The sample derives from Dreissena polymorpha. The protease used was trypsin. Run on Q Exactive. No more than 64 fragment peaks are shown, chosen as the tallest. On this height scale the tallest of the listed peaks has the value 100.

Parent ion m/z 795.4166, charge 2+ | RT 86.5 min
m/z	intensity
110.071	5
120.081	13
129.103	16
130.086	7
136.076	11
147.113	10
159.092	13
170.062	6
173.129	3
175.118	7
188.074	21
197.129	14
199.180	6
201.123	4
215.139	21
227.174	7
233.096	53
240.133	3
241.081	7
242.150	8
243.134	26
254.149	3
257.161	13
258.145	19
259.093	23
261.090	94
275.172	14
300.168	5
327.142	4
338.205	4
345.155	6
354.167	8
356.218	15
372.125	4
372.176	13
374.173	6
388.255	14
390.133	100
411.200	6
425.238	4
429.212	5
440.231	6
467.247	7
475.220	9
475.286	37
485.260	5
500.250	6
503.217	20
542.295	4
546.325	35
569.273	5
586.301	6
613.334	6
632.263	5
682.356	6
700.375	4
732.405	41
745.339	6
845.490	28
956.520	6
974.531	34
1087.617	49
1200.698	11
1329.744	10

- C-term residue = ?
  The residue is lysine (K).

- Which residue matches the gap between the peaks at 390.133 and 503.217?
  For a gap of 113.084, the match is leucine or isoleucine (L/I), with residue mass 113.084.

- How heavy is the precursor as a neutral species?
  Result 1588.819 Da; calc: (m/z − 1.00728) × 2.

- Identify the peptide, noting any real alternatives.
  MEEILELWASLQK (very high)

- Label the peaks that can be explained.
  m/z 129.103: y1-H2O+
m/z 130.086: y1-NH3+
m/z 147.113: y1+
m/z 159.092: imm W
m/z 173.129: internal SL-CO
m/z 199.180: internal IL-CO
m/z 201.123: internal SL
m/z 215.139: internal EI-CO
m/z 227.174: internal IL
m/z 233.096: a2+
m/z 241.081: internal EE-H2O
m/z 242.150: internal LQ
m/z 243.134: internal EI
m/z 257.161: y2-H2O+
m/z 258.145: y2-NH3+
m/z 259.093: internal EE
m/z 261.090: b2+
m/z 275.172: y2+
m/z 300.168: internal LW
m/z 338.205: internal EIL-H2O
m/z 345.155: internal WAS
m/z 354.167: internal EEI-H2O
m/z 356.218: internal EIL
m/z 372.125: b3-H2O+
m/z 372.176: internal EEI
m/z 388.255: y3+
m/z 390.133: b3+
m/z 411.200: internal ELW-H2O
m/z 429.212: internal ELW
m/z 475.220: a4+
m/z 475.286: y4+
m/z 485.260: internal EEIL
m/z 500.250: internal ELWA
m/z 503.217: b4+
m/z 542.295: internal LELW
m/z 546.325: y5+
m/z 732.405: y6+
m/z 745.339: b6+
m/z 845.490: y7+
m/z 956.520: y8-H2O+
m/z 974.531: y8+
m/z 1087.617: y9+
m/z 1200.698: y10+
m/z 1329.744: y11+

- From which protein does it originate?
  SH3 domain-containing protein (DPMN_194384, A0A9D3XYY4), residues 256 to 268; it is shared, with other genes numbering 1.